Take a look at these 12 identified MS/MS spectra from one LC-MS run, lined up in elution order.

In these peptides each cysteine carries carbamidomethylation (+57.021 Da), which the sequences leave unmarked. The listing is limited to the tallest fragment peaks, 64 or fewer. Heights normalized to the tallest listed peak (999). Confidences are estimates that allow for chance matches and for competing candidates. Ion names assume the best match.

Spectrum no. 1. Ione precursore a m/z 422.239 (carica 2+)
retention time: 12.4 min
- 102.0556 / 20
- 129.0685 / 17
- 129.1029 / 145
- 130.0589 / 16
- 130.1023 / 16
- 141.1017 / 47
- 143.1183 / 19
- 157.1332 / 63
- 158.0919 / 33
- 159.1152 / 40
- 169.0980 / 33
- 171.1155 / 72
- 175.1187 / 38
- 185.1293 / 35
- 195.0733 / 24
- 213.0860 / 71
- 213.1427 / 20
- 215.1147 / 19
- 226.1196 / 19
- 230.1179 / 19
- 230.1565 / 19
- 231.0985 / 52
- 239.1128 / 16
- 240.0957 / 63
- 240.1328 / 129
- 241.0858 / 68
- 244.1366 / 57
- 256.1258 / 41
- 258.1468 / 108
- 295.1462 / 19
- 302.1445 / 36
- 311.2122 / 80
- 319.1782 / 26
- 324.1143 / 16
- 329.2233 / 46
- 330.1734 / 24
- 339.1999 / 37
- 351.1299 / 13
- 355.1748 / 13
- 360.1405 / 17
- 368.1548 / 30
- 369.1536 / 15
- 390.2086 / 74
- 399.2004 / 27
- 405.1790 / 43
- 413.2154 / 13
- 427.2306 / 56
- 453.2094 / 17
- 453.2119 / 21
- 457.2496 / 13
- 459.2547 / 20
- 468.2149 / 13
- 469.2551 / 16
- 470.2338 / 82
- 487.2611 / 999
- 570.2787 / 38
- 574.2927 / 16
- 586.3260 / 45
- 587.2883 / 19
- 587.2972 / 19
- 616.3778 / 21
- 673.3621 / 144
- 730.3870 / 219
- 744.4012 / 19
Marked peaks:
* 141.1017 = int PA-CO
* 143.1183 = a2
* 158.0919 = y1-NH3
* 169.0980 = int PA
* 171.1155 = b2
* 175.1187 = y1
* 215.1147 = y2-NH3
* 240.1328 = b3-H2O
* 244.1366 = y5++
* 258.1468 = b3
* 302.1445 = y3-NH3
* 319.1782 = y3
* 339.1999 = b4-H2O
* 390.2086 = y4
* 469.2551 = y5-H2O
* 470.2338 = y5-NH3
* 487.2611 = y5
* 586.3260 = y6
* 673.3621 = y7
* 730.3870 = y8
Peptide: LGSVPASGR 99%
Formula: C35H62N12O12
Theoretical neutral mass: 842.4610 Da
Matched intensity: 62%
Measured neutral mass: 842.463 Da

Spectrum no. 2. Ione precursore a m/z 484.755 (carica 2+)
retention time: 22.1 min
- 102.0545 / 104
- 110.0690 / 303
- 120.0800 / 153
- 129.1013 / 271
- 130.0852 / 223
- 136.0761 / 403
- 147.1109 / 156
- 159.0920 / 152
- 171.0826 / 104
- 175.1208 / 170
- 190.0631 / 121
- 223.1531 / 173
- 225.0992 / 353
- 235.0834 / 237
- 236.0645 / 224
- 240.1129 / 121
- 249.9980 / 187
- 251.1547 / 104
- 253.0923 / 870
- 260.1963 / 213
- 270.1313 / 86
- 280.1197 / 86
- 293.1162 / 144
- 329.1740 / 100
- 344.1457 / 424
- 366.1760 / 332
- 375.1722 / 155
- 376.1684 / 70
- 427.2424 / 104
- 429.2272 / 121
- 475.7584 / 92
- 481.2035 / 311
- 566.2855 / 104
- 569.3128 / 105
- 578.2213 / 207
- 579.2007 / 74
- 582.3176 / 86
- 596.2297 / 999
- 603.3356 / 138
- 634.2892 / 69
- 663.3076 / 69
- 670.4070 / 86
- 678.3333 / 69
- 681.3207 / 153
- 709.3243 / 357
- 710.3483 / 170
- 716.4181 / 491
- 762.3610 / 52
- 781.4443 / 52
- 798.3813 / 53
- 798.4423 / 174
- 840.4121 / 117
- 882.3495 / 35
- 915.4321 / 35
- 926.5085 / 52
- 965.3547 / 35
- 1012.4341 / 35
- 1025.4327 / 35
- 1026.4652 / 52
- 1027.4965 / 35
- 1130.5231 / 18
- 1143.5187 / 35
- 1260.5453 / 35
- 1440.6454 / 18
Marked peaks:
* 110.0690 = immonium H
* 129.1013 = y1-H2O
* 130.0852 = y1-NH3
* 147.1109 = y1
* 225.0992 = a2
* 235.0834 = b2-H2O
* 253.0923 = b2
* 260.1963 = y2
* 344.1457 = int IDD
* 366.1760 = b3
* 427.2424 = y7++
* 481.2035 = b4
* 578.2213 = b5-H2O
* 596.2297 = b5
* 603.3356 = y5
* 716.4181 = y6
Peptide: DHIDDIIK 99%
Formula: C42H69N11O15
Theoretical neutral mass: 967.4975 Da
Matched intensity: 53%
Measured neutral mass: 967.495 Da

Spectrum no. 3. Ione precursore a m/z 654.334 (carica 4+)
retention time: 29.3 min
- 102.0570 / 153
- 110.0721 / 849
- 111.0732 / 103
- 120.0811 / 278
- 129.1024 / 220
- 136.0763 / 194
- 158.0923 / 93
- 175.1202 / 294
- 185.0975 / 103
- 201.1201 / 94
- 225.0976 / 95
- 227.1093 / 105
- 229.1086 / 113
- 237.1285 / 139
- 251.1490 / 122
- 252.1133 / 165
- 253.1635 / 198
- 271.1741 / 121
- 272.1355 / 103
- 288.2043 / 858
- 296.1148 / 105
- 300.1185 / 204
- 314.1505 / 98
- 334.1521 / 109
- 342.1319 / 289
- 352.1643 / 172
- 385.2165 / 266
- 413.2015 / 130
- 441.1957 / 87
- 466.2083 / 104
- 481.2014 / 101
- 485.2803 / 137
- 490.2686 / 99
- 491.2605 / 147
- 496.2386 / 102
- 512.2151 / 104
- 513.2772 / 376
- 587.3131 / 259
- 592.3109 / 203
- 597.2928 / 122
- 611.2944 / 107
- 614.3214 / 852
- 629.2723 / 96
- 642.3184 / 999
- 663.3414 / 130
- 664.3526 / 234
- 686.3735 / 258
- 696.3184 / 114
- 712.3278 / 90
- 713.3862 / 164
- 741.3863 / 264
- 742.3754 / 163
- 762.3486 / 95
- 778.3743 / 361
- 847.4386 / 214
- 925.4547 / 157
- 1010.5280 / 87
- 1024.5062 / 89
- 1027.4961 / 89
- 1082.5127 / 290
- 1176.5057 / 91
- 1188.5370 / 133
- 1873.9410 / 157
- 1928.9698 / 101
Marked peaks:
* 110.0721 = immonium H
* 158.0923 = y1-NH3
* 175.1202 = y1
* 251.1490 = int HL
* 253.1635 = b2-NH3
* 271.1741 = y2-NH3
* 272.1355 = int RD
* 288.2043 = y2
* 300.1185 = int PSD
* 342.1319 = int PED
* 385.2165 = b3
* 413.2015 = int PSDL
* 441.1957 = int VPED
* 481.2014 = int EDVH
* 485.2803 = a4
* 490.2686 = y4
* 513.2772 = b4
* 587.3131 = y5
* 592.3109 = y10++
* 614.3214 = a5
* 642.3184 = b5
* 686.3735 = y6
* 741.3863 = b6
* 1027.4961 = y9
* 1082.5127 = b9
* 1873.9410 = y16
* 1928.9698 = b16
Peptide: IRDQEVPEDVHLRPEDVPSDLR 99%
Formula: C111H180N34O39
Theoretical neutral mass: 2613.3147 Da
Matched intensity: 60%
Measured neutral mass: 2613.307 Da
Probably co-isolated: DVHNYLSHEEGHVAVFDATNTTR [z=4] - b3 352.1643, y4 491.2605, y6 663.3414, y9 1024.5062

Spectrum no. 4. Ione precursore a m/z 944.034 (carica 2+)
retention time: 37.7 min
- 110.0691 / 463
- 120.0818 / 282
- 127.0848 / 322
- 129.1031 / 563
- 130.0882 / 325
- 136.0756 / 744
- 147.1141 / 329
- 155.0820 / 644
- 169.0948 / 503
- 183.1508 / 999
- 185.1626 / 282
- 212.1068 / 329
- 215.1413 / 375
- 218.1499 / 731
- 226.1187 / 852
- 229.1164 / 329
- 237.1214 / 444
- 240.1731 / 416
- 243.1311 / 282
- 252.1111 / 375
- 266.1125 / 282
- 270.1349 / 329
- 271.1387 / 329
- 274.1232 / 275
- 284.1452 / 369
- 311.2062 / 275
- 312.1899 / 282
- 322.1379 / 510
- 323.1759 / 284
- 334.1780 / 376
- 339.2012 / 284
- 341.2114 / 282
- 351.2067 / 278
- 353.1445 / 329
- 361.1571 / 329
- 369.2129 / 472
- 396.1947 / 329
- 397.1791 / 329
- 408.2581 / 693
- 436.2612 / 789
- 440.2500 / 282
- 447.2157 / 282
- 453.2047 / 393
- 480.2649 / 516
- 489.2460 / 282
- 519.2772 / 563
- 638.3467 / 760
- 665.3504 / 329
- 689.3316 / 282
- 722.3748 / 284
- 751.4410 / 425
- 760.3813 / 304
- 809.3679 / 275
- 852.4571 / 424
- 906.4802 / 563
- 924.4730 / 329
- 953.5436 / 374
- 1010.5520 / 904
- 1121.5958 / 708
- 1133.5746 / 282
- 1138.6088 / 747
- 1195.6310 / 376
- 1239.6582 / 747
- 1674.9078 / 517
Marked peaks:
* 129.1031 = y1-H2O
* 130.0882 = y1-NH3
* 136.0756 = immonium Y
* 147.1141 = y1
* 185.1626 = a2
* 218.1499 = y2
* 226.1187 = int PAG
* 312.1899 = int PIT
* 322.1379 = int SAY
* 334.1780 = int AYV
* 339.2012 = int AGPI
* 369.2129 = int GPIT
* 440.2500 = int PITQ
* 638.3467 = y6
* 751.4410 = y7
* 1010.5520 = y10
* 1121.5958 = y11-NH3
* 1138.6088 = y11
* 1239.6582 = y12
* 1674.9078 = y17
Peptide: LVPAGPITQGTTISAYVAK 99%
Formula: C86H143N21O26
Theoretical neutral mass: 1886.0513 Da
Matched intensity: 39%
Measured neutral mass: 1886.053 Da

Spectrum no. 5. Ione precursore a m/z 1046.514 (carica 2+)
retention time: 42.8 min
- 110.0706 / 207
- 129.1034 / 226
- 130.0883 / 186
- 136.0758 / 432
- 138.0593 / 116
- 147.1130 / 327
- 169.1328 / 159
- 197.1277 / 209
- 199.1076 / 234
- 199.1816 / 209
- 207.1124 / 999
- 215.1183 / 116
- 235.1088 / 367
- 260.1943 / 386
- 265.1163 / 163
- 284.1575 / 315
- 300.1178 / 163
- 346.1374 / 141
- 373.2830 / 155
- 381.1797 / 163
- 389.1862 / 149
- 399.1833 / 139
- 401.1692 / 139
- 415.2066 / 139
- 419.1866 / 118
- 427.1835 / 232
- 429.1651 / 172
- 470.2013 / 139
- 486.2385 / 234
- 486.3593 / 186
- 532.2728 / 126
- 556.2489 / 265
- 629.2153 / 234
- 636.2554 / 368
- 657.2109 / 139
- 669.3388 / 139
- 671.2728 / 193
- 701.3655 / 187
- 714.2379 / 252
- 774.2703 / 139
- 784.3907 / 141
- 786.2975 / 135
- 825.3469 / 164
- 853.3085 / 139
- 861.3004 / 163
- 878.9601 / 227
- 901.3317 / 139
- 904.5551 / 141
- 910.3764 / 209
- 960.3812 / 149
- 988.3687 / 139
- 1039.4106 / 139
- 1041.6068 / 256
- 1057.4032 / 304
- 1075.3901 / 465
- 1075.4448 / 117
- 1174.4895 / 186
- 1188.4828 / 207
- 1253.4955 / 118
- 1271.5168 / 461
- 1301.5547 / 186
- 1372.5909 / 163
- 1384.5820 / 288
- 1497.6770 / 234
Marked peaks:
* 110.0706 = immonium H
* 129.1034 = y1-H2O
* 130.0883 = y1-NH3
* 136.0758 = immonium Y
* 147.1130 = y1
* 207.1124 = a2
* 235.1088 = b2
* 260.1943 = y2
* 373.2830 = y3
* 486.3593 = y4
* 532.2728 = b5
* 904.5551 = y8
* 1041.6068 = y9
* 1188.4828 = b11
Peptide: AYTPVSSDDDHGFVDLIIK 90%
Formula: C94H142N22O32
Theoretical neutral mass: 2091.0161 Da
Matched intensity: 30%
Measured neutral mass: 2091.013 Da

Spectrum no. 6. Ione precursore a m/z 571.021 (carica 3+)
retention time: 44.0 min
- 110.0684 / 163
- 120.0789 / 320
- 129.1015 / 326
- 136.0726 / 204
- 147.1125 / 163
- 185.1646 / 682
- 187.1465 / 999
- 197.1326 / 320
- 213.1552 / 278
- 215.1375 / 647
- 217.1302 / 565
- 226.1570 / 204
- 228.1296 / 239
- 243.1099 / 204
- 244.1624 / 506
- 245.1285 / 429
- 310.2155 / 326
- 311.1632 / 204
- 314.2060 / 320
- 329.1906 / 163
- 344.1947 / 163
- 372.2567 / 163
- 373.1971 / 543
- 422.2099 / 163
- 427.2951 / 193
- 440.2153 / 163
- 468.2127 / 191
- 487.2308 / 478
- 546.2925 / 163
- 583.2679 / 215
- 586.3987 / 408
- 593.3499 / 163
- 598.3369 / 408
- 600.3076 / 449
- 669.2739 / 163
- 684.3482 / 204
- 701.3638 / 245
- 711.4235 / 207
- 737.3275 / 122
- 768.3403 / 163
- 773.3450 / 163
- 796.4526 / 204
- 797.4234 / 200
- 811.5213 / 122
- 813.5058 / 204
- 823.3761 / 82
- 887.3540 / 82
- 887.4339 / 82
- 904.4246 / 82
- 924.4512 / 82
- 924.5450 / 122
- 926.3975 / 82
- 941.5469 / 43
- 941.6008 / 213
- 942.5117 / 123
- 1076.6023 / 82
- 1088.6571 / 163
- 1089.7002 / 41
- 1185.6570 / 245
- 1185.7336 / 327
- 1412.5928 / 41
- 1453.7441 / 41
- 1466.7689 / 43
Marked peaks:
* 120.0789 = immonium F
* 129.1015 = y1-H2O
* 147.1125 = y1
* 185.1646 = a2
* 244.1624 = y2
* 314.2060 = b3
* 344.1947 = int VPF
* 372.2567 = y3
* 427.2951 = b4
* 487.2308 = int PFQN
* 586.3987 = y5
* 593.3499 = y10++
* 600.3076 = int PFQNI
* 813.5058 = y7
* 924.5450 = y8-NH3
* 1088.6571 = y9
Peptide: VITLVPFQNITLKPK 99%
Formula: C82H139N19O20
Theoretical neutral mass: 1710.0444 Da
Matched intensity: 32%
Measured neutral mass: 1710.041 Da

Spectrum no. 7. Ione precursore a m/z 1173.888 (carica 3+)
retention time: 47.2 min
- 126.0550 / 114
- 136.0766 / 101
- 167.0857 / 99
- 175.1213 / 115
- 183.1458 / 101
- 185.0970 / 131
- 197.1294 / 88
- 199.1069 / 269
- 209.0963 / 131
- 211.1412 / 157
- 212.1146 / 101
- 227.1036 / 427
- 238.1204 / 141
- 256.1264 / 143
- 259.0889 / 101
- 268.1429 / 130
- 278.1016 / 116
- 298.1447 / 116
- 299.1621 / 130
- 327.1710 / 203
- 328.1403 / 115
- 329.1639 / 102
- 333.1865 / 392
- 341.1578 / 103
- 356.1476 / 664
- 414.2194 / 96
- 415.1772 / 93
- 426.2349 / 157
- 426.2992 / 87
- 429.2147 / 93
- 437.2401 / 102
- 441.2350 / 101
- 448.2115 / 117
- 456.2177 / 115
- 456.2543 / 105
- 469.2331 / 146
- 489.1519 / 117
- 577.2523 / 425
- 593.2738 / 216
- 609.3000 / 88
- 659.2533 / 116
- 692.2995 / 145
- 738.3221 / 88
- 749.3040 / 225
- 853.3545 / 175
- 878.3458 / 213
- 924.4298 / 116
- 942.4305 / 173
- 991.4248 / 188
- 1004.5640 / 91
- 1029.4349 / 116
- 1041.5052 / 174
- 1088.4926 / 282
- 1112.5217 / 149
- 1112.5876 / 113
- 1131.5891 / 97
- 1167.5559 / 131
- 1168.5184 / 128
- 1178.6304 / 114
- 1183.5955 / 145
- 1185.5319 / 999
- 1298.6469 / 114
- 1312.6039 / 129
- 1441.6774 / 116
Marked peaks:
* 175.1213 = y1
* 256.1264 = int PSA
* 333.1865 = y3
* 426.2349 = int PSAAV
* 437.2401 = int EIPP
* 448.2115 = y4
* 577.2523 = y5
* 593.2738 = y11++
* 749.3040 = y7
* 878.3458 = y8
* 924.4298 = b9-H2O
* 942.4305 = b9
* 991.4248 = y9
* 1041.5052 = b10
* 1088.4926 = y10
* 1168.5184 = y11-NH3
* 1183.5955 = b12
* 1185.5319 = y11
* 1298.6469 = y12
* 1312.6039 = b13
* 1441.6774 = b14
Peptide: LGLGIDEDEVAAEEPSAAVPEEIPPLEGDEDASR 90%
Formula: C149H235N37O61
Theoretical neutral mass: 3518.6424 Da
Matched intensity: 44%
Measured neutral mass: 3518.642 Da

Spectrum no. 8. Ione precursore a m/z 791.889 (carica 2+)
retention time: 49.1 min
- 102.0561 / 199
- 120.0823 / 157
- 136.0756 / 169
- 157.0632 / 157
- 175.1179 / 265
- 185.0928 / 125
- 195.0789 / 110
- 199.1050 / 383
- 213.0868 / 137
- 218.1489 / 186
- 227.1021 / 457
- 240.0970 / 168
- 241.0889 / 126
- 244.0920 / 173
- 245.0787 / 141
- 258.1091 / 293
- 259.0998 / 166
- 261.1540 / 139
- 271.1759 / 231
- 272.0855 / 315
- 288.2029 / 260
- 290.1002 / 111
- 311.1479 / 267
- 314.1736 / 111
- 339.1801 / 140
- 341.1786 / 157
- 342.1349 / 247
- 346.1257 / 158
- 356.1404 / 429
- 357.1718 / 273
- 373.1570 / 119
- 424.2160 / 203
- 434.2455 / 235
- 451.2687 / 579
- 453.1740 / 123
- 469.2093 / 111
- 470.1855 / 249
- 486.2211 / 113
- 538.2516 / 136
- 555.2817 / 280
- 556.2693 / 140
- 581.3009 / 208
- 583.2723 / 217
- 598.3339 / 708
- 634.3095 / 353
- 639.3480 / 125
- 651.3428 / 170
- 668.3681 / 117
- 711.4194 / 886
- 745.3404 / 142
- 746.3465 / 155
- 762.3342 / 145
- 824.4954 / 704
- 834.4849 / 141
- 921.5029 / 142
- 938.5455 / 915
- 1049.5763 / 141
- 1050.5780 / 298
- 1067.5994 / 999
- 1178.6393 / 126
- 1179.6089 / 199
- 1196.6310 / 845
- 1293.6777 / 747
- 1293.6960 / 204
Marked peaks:
* 102.0561 = immonium E
* 120.0823 = immonium F
* 136.0756 = immonium Y
* 157.0632 = b2-H2O
* 175.1179 = y1
* 185.0928 = int DP-CO
* 213.0868 = int DP
* 227.1021 = int PE
* 244.0920 = int EN
* 271.1759 = y2-NH3
* 272.0855 = b3-H2O
* 288.2029 = y2
* 290.1002 = b3
* 434.2455 = y3-NH3
* 451.2687 = y3
* 470.1855 = int PEEN
* 486.2211 = int EENL
* 581.3009 = y4-NH3
* 583.2723 = int PEENL
* 598.3339 = y4
* 711.4194 = y5
* 824.4954 = y6
* 921.5029 = y7-NH3
* 938.5455 = y7
* 1049.5763 = y8-H2O
* 1050.5780 = y8-NH3
* 1067.5994 = y8
* 1178.6393 = y9-H2O
* 1179.6089 = y9-NH3
* 1196.6310 = y9
* 1293.6777 = y10
Peptide: SSDPEENLLFYLR 99%
Formula: C71H107N17O24
Theoretical neutral mass: 1581.7675 Da
Matched intensity: 64%
Measured neutral mass: 1581.763 Da

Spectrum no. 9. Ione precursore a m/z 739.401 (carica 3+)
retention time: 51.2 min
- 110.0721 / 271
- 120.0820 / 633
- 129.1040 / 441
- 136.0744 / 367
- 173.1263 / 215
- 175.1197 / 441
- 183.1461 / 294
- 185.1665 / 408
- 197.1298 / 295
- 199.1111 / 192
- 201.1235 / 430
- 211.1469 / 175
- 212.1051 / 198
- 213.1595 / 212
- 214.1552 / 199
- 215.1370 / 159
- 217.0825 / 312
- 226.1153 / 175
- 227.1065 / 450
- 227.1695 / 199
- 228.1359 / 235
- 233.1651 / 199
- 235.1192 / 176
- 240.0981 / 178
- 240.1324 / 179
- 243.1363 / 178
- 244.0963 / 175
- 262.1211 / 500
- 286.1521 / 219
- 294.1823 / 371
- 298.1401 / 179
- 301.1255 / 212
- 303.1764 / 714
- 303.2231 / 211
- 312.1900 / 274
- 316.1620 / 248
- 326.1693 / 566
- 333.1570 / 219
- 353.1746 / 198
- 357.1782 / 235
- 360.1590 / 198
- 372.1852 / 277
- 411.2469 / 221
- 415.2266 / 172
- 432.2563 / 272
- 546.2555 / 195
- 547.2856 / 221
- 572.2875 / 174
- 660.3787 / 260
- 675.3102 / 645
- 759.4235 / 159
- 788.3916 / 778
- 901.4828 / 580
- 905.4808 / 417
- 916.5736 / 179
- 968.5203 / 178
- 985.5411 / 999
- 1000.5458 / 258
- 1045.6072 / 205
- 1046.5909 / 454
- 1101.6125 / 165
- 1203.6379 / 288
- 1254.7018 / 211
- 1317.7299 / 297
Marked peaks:
* 120.0820 = immonium F
* 175.1197 = y1
* 286.1521 = y2-NH3
* 303.1764 = y2
* 546.2555 = y4
* 675.3102 = y5
* 788.3916 = y6
* 901.4828 = y7
* 905.4808 = b9
* 1000.5458 = y8
Peptide: TKDSGLFGVPLTVLLEQDQR 90%
Formula: C98H162N26O32
Theoretical neutral mass: 2215.1848 Da
Matched intensity: 25%
Measured neutral mass: 2215.181 Da

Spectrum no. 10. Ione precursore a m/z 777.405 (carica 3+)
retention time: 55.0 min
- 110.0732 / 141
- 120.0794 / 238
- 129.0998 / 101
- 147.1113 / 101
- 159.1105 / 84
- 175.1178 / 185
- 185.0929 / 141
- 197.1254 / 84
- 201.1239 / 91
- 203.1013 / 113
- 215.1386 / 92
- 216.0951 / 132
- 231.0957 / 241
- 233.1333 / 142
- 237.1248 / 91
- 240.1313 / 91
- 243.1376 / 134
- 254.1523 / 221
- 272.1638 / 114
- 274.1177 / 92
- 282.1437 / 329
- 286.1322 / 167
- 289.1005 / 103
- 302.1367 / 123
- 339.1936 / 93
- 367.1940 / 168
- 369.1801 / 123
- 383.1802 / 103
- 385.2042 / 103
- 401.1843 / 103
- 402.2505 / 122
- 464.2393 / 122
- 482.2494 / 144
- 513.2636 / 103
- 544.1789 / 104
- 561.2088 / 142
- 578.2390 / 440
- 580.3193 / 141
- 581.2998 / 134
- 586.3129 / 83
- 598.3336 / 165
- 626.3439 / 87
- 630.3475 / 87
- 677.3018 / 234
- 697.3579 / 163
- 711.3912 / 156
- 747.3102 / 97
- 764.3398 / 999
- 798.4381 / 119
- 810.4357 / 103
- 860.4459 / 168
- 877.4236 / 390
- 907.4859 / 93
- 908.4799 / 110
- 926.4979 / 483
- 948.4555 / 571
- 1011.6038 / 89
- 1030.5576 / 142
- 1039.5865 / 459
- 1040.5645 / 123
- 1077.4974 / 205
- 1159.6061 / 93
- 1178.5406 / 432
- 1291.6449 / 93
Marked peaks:
* 175.1178 = y1
* 185.0929 = int PS
* 201.1239 = int SL
* 215.1386 = int IT
* 254.1523 = int ALS-H2O
* 272.1638 = int ALS
* 282.1437 = int PSP
* 302.1367 = int TEA
* 369.1801 = int PSPS
* 401.1843 = y3-NH3
* 561.2088 = y4-NH3
* 578.2390 = y4
* 580.3193 = b6-H2O
* 581.2998 = b6-NH3
* 677.3018 = y5
* 711.3912 = b7
* 747.3102 = y6-NH3
* 764.3398 = y6
* 798.4381 = b8
* 877.4236 = y7
* 908.4799 = b9-H2O
* 926.4979 = b9
* 948.4555 = y8
* 1039.5865 = b10
* 1077.4974 = y9
* 1178.5406 = y10
* 1291.6449 = y11
Peptide: KTPSPSLSQLITEALSVCQDR 99%
Formula: C98H168N28O35S
Theoretical neutral mass: 2329.1948 Da
Matched intensity: 60%
Measured neutral mass: 2329.193 Da

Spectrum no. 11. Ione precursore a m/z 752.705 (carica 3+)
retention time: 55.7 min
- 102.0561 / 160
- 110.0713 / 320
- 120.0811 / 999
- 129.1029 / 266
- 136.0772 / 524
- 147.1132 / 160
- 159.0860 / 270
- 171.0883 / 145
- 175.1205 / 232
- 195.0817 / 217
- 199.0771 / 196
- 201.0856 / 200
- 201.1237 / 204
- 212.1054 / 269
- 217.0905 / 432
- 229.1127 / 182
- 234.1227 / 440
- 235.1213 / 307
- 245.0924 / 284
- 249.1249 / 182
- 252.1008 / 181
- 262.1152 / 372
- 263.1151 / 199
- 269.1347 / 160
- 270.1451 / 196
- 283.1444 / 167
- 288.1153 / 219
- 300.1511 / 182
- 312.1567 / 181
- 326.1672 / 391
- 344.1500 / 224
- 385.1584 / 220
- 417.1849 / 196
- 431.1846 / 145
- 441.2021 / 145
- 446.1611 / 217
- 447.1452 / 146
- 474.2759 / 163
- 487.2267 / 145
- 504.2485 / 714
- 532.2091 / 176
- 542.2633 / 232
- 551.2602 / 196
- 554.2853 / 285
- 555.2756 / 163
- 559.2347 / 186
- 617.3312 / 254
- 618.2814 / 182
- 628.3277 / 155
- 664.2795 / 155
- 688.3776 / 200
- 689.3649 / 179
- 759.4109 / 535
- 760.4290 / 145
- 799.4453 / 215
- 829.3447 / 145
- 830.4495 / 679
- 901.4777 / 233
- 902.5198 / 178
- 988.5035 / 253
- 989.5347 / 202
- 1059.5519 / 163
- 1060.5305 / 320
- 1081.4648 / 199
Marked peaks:
* 102.0561 = immonium E
* 120.0811 = immonium F
* 175.1205 = y1
* 234.1227 = a2
* 245.0924 = b2-NH3
* 262.1152 = b2
* 288.1153 = int SEA
* 446.1611 = b4-H2O
* 447.1452 = b4-NH3
* 487.2267 = y4-NH3
* 504.2485 = y4
* 617.3312 = y5
* 664.2795 = b6
* 688.3776 = y6
* 759.4109 = y7
* 830.4495 = y8
* 901.4777 = y9
* 988.5035 = y10
* 1059.5519 = y11
* 1081.4648 = b10-NH3
Peptide: NFDSLSEAFSVASAAAALSQNR 90%
Formula: C96H150N28O35
Theoretical neutral mass: 2255.0818 Da
Matched intensity: 41%
Measured neutral mass: 2255.093 Da

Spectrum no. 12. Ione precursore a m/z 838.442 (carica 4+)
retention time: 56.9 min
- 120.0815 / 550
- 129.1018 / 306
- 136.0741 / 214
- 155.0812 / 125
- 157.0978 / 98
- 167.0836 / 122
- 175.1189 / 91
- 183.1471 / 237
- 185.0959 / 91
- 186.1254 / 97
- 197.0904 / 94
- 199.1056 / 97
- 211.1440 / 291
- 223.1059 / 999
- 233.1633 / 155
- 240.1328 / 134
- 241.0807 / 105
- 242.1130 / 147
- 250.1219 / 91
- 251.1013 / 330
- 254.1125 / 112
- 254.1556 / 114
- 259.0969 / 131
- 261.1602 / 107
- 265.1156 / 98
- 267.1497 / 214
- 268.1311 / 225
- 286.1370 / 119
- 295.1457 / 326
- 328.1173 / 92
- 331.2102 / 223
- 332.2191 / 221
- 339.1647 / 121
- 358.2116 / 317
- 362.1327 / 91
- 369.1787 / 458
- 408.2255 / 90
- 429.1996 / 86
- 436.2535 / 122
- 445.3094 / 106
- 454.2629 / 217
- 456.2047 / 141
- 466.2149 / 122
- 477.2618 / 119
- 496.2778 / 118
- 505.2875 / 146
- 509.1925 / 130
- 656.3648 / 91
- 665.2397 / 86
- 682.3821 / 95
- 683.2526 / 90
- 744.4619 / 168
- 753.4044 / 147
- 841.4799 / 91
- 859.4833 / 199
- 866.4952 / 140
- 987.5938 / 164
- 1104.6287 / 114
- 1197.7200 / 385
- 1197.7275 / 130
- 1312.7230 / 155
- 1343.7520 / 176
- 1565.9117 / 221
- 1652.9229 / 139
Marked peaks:
* 120.0815 = immonium F
* 129.1018 = y1-H2O
* 136.0741 = immonium Y
* 223.1059 = a2
* 242.1130 = int SPG
* 251.1013 = b2
* 358.2116 = int PIF
* 362.1327 = b3-H2O
* 369.1787 = int PGVD
* 408.2255 = int IFF
* 445.3094 = y4
* 454.2629 = int DPLK
* 496.2778 = int PSTPI
* 509.1925 = b4
* 665.2397 = b6-H2O
* 682.3821 = int PLKDVE
* 683.2526 = b6
* 744.4619 = y7
* 841.4799 = y8-H2O
* 859.4833 = y8
* 987.5938 = y9
* 1197.7200 = y11
* 1312.7230 = y12
* 1565.9117 = y15
* 1652.9229 = y16
Peptide: SYEESSPSTPIFFILSPGVDPLKDVEALGKK 90%
Formula: C154H240N34O49
Theoretical neutral mass: 3349.7333 Da
Matched intensity: 52%
Measured neutral mass: 3349.739 Da

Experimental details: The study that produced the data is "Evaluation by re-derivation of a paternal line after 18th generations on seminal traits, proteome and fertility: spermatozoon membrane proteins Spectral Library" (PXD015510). The sample was obtained from Oryctolagus cuniculus cuniculus. Experimental condition: strain: paternal line R; material: spermatozoa. Enzyme: trypsin. The mass spectrometer used for acquisition was TripleTOF 5600.